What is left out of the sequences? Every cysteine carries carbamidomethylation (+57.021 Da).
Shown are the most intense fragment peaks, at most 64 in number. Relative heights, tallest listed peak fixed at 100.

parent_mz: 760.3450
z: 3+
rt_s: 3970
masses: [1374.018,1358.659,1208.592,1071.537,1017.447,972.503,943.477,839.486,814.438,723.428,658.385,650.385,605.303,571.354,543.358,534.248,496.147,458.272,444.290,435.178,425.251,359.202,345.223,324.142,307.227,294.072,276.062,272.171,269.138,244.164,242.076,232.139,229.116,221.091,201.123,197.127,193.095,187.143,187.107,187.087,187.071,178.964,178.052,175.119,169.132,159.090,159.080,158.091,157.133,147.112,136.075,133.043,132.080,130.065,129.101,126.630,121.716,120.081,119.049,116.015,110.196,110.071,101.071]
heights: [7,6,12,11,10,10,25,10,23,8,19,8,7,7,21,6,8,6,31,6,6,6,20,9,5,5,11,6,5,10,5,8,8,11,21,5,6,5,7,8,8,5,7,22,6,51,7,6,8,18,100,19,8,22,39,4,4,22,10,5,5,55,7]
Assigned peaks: 101.071 Imm-Q, 110.071 Imm-H, 120.081 Imm-F, 133.043 Imm-C(cam), 136.075 Imm-Y, 158.091 y1-NH3, 159.090 Imm-W, 175.119 y1, 187.071 EG internal, 187.107 VS internal, 193.095 a2, 201.123 DI-CO internal, 221.091 b2, 229.116 DI internal, 272.171 y2, 276.062 CD internal, 324.142 WH internal, 359.202 y3, 458.272 y4, 496.147 b4, 571.354 y5, 814.438 y8, 943.477 y9, 1071.537 y10, 1208.592 y11
Suggested sequence: YGCDIEFWHQEGGELVSPR
Confidence: high
Monoisotopic mass: 2278.0113 Da
Error: +0.8 ppm
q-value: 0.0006
Protein: Exopolysaccharide phosphotransferase SCO2594 (SCO2594, Q9L1I2)
Observed mass: 2278.013 Da
Order not fixed by the main ion series: Y1-G2, C3-D4, I5-W8, G12-E14

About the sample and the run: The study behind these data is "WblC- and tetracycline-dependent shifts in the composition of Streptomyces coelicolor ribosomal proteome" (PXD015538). This sample is of Streptomyces coelicolor A3(2) origin. YEME cultures treated with 0.25 µg/ml tetracycline for 2 h; 70S ribosomes purified by sucrose gradient, urea denatured, reduced, alkylated, trypsin digested, C18 cleaned; nanoLC C18 100 min gradient, Q Exactive HCD, label-free quantification in MaxQuant. Sample details: strain: A3(2); material: 70S ribosome fraction; genotype: wblC deletion mutant; treatment: tetracycline; dose: 0.25 µg/ml; time: 2 h. The peptides result from digestion with trypsin. Mass spectrometer: Q Exactive. Fragmentation method: HCD.